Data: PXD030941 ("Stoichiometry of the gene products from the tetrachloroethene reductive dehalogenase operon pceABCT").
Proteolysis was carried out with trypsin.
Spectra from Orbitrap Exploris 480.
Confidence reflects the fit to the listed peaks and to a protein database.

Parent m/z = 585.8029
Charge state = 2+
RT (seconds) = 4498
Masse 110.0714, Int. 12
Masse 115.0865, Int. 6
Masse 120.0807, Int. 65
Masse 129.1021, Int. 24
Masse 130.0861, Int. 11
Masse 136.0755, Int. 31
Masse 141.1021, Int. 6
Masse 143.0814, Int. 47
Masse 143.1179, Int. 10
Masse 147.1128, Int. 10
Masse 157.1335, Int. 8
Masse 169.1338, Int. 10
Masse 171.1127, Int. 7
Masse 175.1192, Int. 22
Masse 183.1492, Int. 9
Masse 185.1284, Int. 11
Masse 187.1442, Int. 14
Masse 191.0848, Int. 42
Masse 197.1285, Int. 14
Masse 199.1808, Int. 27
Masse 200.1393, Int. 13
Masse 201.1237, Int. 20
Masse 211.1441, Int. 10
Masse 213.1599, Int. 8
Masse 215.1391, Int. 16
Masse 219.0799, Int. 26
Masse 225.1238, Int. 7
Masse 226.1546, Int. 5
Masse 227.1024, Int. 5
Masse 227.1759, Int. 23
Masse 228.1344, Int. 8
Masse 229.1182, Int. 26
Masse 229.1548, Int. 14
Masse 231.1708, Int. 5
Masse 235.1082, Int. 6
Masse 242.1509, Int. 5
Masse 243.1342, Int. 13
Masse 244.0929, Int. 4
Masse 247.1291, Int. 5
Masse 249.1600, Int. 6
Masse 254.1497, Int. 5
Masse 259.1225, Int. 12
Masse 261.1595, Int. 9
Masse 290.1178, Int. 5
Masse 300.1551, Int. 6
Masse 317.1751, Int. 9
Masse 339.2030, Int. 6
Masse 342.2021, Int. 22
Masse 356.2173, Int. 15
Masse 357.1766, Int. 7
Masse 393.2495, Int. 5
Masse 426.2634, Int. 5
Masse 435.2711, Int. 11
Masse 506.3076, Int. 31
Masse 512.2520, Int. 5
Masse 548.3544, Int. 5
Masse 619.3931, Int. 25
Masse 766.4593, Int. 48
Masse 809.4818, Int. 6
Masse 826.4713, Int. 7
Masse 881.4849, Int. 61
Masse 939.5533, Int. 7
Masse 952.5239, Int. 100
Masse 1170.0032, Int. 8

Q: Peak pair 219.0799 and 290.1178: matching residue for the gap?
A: Measured gap 71.0379 versus residue mass 71.0371: a match to alanine (A).

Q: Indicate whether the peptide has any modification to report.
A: The answer is no.

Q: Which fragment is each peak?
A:
  175.1192 y1 +R
  435.2711 y3 +FL
  506.3076 y4 +A
  619.3931 y5 +I
  766.4593 y6 +F
  881.4849 y7 +D
  952.5239 y8 +A
  219.0799 b2 +SM
  290.1178 b3 +A
  191.0848 a2
  157.1335 int IA-CO
  185.1284 int IA
  261.1595 int FI
  120.0807 imm F

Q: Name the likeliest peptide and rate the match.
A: {"SMADFIAFLR": "near certain, 99%"}

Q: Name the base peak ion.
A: The ion at m/z 952.5239 is y8, corresponding to the last 8 residues (ADFIAFLR), charge 1+.

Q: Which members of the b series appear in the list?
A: b2 and b3.

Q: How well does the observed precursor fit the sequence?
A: Taking 585.8024 as the calculated m/z, the error equals +0.8 ppm.